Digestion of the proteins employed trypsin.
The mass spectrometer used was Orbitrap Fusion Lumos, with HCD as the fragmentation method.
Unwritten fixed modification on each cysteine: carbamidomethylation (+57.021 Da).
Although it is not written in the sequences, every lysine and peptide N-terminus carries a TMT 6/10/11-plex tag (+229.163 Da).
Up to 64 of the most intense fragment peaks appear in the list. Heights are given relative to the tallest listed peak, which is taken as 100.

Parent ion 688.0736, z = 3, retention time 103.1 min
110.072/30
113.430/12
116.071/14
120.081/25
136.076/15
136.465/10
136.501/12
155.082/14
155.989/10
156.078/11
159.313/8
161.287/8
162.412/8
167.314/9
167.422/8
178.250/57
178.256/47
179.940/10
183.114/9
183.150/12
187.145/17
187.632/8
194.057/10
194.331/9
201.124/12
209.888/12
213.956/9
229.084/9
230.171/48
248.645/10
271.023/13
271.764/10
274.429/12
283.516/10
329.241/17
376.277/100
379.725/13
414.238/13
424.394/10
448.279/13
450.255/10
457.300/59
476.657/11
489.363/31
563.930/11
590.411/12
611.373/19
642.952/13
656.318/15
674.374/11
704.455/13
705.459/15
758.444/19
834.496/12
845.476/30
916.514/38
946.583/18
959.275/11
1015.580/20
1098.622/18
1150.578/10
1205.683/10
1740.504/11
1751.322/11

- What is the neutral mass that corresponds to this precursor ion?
  The value is 2061.199 Da, the product of (m/z − 1.00728) and 3.

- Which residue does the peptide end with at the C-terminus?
  Residue: lysine (K).

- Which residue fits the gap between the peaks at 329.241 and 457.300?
  With a residue mass of 128.059, glutamine (Q) matches the gap of 128.059.

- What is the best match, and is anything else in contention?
  1) VQPGFSAVTIENTLK [secure]

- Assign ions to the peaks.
  120.081 immonium F, 230.171 intact tag, 329.241 b1, 376.277 y1, 457.300 b2, 489.363 y2, 590.411 y3, 611.373 b4, 704.455 y4, 758.444 b5, 845.476 b6, 916.514 b7, 946.583 y6, 1015.580 b8, 1098.622 b9-H2O

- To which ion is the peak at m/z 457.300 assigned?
  For m/z 457.300, the assignment is b2: the first 2 residues (VQ), charge 1+.

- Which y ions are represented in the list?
  y1, y2, y3, y4 and y6.

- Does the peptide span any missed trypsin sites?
  Zero.

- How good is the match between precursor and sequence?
  +5.5 ppm, based on a calculated m/z of 688.0698.